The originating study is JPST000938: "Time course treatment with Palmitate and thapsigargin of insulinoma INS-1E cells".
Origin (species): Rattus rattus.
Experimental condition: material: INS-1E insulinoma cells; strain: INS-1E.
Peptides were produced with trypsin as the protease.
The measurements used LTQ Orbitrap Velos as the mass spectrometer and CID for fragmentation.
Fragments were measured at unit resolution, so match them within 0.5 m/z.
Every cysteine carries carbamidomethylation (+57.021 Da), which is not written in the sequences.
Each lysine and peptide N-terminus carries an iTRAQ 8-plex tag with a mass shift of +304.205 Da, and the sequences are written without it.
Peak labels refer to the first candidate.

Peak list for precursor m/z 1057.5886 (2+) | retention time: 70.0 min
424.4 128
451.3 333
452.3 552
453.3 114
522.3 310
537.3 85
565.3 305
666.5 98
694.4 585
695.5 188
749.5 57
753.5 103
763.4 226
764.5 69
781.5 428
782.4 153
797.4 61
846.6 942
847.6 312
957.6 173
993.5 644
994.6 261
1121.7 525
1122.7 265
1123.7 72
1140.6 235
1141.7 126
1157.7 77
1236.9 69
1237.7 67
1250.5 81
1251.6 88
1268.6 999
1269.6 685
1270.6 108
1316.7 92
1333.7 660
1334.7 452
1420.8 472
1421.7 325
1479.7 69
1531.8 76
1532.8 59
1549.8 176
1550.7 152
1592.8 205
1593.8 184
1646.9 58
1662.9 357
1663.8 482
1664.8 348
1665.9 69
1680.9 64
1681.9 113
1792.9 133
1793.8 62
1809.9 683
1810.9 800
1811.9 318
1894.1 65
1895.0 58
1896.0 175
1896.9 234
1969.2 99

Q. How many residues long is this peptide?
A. Peptide length = 13 residues.

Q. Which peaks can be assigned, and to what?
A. 424.4 [a1] | 451.3 [y1] | 452.3 [b1] | 453.3 [b1 iso1] | 522.3 [y2] | 537.3 [a2] | 565.3 [b2] | 666.5 [a3] | 694.4 [b3] | 695.5 [b3 iso1] | 749.5 [y4] | 753.5 [a4] | 763.4 [b4-H2O] | 764.5 [b4-H2O iso1] | 781.5 [b4] | 782.4 [b4 iso1] | 846.6 [y5] | 847.6 [y5 iso1] | 957.6 [y6-NH3] | 993.5 [b6] | 994.6 [b6 iso1] | 1121.7 [y7] | 1122.7 [y7 iso1] | 1140.6 [b7] | 1141.7 [b7 iso1] | 1250.5 [b8-H2O] | 1251.6 [b8-NH3] | 1268.6 [b8] | 1269.6 [b8 iso1] | 1316.7 [y9-NH3] | 1333.7 [y9] | 1334.7 [y9 iso1] | 1420.8 [y10] | 1421.7 [y10 iso1] | 1479.7 [b10] | 1531.8 [y11-H2O] | 1549.8 [y11] | 1550.7 [y11 iso1] | 1592.8 [b11] | 1593.8 [b11 iso1] | 1646.9 [b12-NH3] | 1662.9 [y12] | 1663.8 [b12] | 1664.8 [b12 iso1]

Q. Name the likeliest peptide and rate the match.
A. FLESPDFQPNIAK (99%)

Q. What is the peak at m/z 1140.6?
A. The ion b7 accounts for m/z 1140.6: the first 7 residues (FLESPDF), charge 1+.

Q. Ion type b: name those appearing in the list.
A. b1, b2, b3, b4, b6, b7, b8, b10, b11 and b12.

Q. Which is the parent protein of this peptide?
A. Serine/threonine-protein phosphatase 2A 56 kDa regulatory subunit (Ppp2r5d, A0A8I6A6K6, Rattus norvegicus), residues 289 to 301; number of other genes with the same peptide: 2.